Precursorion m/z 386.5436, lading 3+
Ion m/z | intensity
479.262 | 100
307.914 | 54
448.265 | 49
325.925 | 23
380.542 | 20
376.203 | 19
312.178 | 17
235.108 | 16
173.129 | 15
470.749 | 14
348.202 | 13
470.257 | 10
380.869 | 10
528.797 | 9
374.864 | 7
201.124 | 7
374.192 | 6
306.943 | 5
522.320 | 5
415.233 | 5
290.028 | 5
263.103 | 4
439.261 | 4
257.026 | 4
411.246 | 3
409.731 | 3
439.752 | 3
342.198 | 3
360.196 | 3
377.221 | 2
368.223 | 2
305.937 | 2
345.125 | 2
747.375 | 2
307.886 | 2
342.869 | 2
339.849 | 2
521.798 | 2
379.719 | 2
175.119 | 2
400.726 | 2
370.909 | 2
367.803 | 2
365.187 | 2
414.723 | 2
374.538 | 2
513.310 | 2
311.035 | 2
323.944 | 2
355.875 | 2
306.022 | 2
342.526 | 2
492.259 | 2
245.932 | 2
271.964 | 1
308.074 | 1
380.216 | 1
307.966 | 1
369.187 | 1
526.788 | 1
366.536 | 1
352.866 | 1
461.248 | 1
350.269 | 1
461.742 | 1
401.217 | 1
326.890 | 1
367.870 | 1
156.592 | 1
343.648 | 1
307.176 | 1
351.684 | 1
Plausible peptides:
1. DFLRNTVHR | 99%
Modified residues: none
Chemical formula: C50H80N18O14
Theoretical neutral mass: 1156.6101 Da
Share of listed intensity explained: 31%
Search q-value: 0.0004
Source protein: Pseudouridylate synthase RPUSD2 (RPUSD2, Q8IZ73)
Position in protein: 205-213
Stretches of unproven order: L3-T6
Ions assigned: {"y2++": 156.592, "y1+": 175.119, "a2+": 235.108, "b2+": 263.103, "y2+": 312.178, "y8+++": 348.202, "b6-H2O++": 365.187, "b6++": 374.192, "prec-H2O+++": 380.542, "prec-NH3+++": 380.869, "y3+": 411.246, "b7-H2O++": 414.723, "y7-H2O++": 439.261, "y7-NH3++": 439.752, "y7++": 448.265, "b8++": 492.259, "y8++": 521.798, "b6+": 747.375}

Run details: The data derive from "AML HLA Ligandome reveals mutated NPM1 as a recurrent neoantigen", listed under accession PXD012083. The sample material stems from Homo sapiens. Sample conditions: material: peripheral blood mononuclear cells; clinical group: acute myeloid leukemia; extract: HLA-bound peptides (immunoprecipitation). Measurement was carried out with no protease digestion. These are CID spectra.